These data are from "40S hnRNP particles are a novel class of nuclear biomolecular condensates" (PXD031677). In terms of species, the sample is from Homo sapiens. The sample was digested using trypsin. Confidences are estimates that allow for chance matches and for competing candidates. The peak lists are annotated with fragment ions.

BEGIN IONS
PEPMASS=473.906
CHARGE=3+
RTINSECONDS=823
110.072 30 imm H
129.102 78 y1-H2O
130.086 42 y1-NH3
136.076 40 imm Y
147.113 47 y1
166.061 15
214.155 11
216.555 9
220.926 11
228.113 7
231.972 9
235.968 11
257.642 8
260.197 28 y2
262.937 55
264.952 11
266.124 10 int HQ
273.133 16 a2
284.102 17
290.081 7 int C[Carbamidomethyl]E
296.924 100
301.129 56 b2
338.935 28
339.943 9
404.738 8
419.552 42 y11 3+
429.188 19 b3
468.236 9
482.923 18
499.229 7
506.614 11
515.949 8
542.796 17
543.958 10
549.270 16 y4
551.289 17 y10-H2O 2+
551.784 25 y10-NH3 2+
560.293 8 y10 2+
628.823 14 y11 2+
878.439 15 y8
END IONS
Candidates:
1) YHQIGSGKC[Carbamidomethyl]EIK | 99%
Calculated monoisotopic mass: 1418.6976 Da; Share of listed intensity explained: 57%; Backbone bonds with an ion: 7 of 11; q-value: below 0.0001; Protein: Heterogeneous nuclear ribonucleoprotein D-like (HNRNPDL, O14979); Protein positions: 295-306; Organism: Homo sapiens; Precursor neutral mass: 1418.696 Da; Residues the ladder does not order: G5-K8, C9-E10